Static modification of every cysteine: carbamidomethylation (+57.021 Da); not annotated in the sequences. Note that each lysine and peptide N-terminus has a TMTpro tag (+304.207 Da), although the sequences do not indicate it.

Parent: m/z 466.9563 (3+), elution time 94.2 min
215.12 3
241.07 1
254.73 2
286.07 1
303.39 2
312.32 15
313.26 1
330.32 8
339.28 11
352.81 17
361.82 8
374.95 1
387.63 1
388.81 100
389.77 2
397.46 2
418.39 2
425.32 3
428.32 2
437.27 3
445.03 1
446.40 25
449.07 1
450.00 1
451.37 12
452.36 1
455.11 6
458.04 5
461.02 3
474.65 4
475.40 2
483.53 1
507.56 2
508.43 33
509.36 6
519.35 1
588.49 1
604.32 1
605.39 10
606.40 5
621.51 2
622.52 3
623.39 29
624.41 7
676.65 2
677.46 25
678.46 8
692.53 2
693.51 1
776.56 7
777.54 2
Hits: {"ITSAVDGK": "very strong, 99%"}
PTMs: only the fixed ones
Matched intensity: 83%
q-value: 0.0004
Peak assignments: y2++ 254.73 | y3++ 312.32 | b4-H2O++ 330.32 | b4++ 339.28 | y4-H2O++ 352.81 | y4++ 361.82 | b5++ 388.81 | b6-H2O++ 437.27 | b6++ 446.40 | y1+ 451.37 | y1+ M+1 452.36 | y2+ 508.43 | y2+ M+1 509.36 | y3-H2O+ 605.39 | y3+ 623.39 | y3+ M+1 624.41 | b4+ 677.46 | b4+ M+1 678.46 | b5+ 776.56 | b5+ M+1 777.54

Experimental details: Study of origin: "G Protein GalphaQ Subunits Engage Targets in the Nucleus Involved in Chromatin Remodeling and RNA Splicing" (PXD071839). The sample analysed here came from Homo sapiens. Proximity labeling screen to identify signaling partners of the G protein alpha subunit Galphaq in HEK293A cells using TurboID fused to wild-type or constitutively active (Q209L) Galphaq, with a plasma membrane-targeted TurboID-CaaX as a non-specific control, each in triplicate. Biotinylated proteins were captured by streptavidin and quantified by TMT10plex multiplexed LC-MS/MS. Sample details: strain: HEK293A; material: cells; extract: streptavidin pulldown of biotinylated proteins; multiplexed conditions: Galphaq(Q209L)-TurboID, Galphaq(wild type)-TurboID, TurboID-CaaX control. The peptides result from digestion with trypsin. Instrument: Orbitrap Fusion, CID. The fragment scans are low resolution (about ±0.5 m/z).